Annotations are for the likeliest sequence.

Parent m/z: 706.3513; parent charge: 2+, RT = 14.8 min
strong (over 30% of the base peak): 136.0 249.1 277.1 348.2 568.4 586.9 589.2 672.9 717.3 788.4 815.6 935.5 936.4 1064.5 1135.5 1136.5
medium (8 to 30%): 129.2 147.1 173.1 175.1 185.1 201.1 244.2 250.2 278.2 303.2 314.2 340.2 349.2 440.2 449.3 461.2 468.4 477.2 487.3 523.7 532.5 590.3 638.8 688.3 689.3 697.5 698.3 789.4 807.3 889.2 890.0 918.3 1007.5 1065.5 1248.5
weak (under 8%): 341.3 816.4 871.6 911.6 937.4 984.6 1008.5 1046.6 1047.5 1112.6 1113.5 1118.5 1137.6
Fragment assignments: y1 at 147.1, y2 at 303.2, y5 at 589.2, y6 at 717.3, y7 at 788.4, y8 at 935.5, y8 2+ at 468.4, y9 at 1064.5, y10 at 1135.5, y10 2+ at 568.4, b2 at 277.1, b3 at 348.2, b4 at 477.2, y1-H2O at 129.2, y9-H2O at 1046.6, y9-H2O 2+ at 523.7, y10-NH3 at 1118.5, a2 at 249.1, a4 at 449.3, y11 or b11-NH3 at 1248.5, parent-H2O 2+ at 697.5, y5 M+1 at 590.3, y7 M+1 at 789.4, y8 M+1 at 936.4, y9 M+1 at 1065.5, y10 M+1 at 1136.5
Peptide candidates:
1. YLAEFAQGNDRK (0.99)
Mods: none; Elemental formula: C62H94N18O20; Theoretical neutral mass: 1410.6892 Da; Error: -0.8 ppm; Share of listed intensity explained: 65%; Bond coverage: 8 of 11; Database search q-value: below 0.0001; Stretches of unproven order: Y1-L2, G8-D10

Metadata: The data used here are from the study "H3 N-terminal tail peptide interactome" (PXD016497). Taxonomy: Xenopus laevis. Recorded for this sample: material: egg extract; extract: biotinylated H3.3 N-terminal tail peptide pull-down, streptavidin beads. The protease used was trypsin. Run on Orbitrap Fusion, fragmented with HCD. MS2 resolution: low (0.5 m/z tolerance).